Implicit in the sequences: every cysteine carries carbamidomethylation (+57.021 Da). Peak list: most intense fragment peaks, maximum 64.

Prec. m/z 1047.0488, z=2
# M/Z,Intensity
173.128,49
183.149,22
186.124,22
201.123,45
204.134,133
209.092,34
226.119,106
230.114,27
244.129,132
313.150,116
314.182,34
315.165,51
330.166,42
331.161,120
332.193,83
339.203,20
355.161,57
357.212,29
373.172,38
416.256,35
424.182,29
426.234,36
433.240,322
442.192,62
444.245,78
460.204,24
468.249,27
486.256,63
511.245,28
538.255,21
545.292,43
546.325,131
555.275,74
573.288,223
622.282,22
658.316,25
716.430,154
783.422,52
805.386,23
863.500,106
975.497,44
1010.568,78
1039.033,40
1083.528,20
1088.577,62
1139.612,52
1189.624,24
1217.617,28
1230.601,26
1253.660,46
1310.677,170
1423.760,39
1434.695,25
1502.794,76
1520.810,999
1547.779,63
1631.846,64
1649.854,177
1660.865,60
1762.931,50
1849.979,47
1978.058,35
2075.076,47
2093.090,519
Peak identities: 204.13 (y2 +GK); 332.19 (y3 +Q); 433.24 (y4 +T); 546.33 (y5 +I); 716.43 (y7 +GL); 863.50 (y8 +F); 1010.57 (y9 +F); 1139.61 (y10 +E); 1253.66 (y11 +N); 1310.68 (y12 +G); 1423.76 (y13 +L); 1520.81 (y14 +P); 1649.85 (y15 +E); 1762.93 (y16 +I); 1849.98 (y17 +S); 1978.06 (y18 +K); 244.13 (b2 +DK); 331.16 (b3 +S); 444.25 (b4 +I); 573.29 (b5 +E); 783.42 (b7 +PL); 1083.53 (b10 +GNE); 1230.60 (b11 +F); 1434.70 (b13 +FG); 1547.78 (b14 +L); 1660.87 (b15 +I); 186.12 (y2-H2O); 314.18 (y3-H2O); 315.17 (y3-NH3); 1502.79 (y14-H2O); 1631.85 (y15-H2O); 226.12 (b2-H2O); 313.15 (b3-H2O); 426.23 (b4-H2O); 555.28 (b5-H2O); 545.29 (a5); 2093.09 (p); 173.13 (internal SI-CO); 201.12 (internal SI); 230.11 (internal TQ); 330.17 (internal SIE); 658.32 (internal PLGNEF)
Match: DKSIEPLGNEFFGLITQGK
Reliability: almost certain
Competing matches: none found
Molecular formula: C95H149N23O30 | Error: -0.5 ppm | Intensity explained: 86% | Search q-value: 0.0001 | Taxon: Nitrososphaera viennensis | Order not shown by the fragments: G18-K19

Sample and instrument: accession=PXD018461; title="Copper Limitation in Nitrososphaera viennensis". Origin (species): Nitrososphaera viennensis EN76. Recorded for this sample: strain: EN76; material: cells; treatment: copper limitation (TETA chelator); time: 13 days; extract: TRIzol protein extract. Digestion enzyme: trypsin. Source instrument: Q Exactive Plus. Fragment peaks have been charge-reduced to 1+ wherever their charge could be determined.